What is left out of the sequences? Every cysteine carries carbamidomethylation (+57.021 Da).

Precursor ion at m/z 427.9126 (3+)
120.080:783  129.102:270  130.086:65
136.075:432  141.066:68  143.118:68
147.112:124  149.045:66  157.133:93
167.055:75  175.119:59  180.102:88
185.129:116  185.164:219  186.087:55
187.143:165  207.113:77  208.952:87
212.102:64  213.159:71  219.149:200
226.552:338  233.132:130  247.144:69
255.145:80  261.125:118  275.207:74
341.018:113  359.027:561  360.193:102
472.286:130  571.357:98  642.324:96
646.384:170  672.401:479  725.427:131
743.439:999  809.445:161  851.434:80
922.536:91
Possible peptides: {"VLM(ox)LYGGGSIKK": "high"}
Modifications: oxidation on M3; Formula: C58H100N14O16S; Calculated monoisotopic mass: 1280.7162 Da; Intensity explained: 26%; Protein: NADH-dependent alcohol dehydrogenase (CBS1_07345, A0ABX5QTG6); Protein positions: 34-45; Species: Fervidobacterium changbaicum; Precursor neutral mass: 1280.716 Da; Residues the ladder does not order: V1-L2, G6-I10
Interpreted peaks:
| m/z | ion |
|---|---|
| 129.102 | y1-H2O |
| 130.086 | y1-NH3 |
| 136.075 | imm Y |
| 147.112 | y1 |
| 185.164 | a2 |
| 213.159 | b2 |
| 275.207 | y2 |
| 360.193 | b3 |
| 571.357 | y6-H2O |
| 646.384 | y7 |
| 809.445 | y8 |
| 922.536 | y9 |

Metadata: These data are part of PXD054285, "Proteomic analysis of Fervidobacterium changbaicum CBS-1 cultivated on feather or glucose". Sample species: Fervidobacterium changbaicum. Digestion was done with trypsin. Instrument | Orbitrap Exploris 480.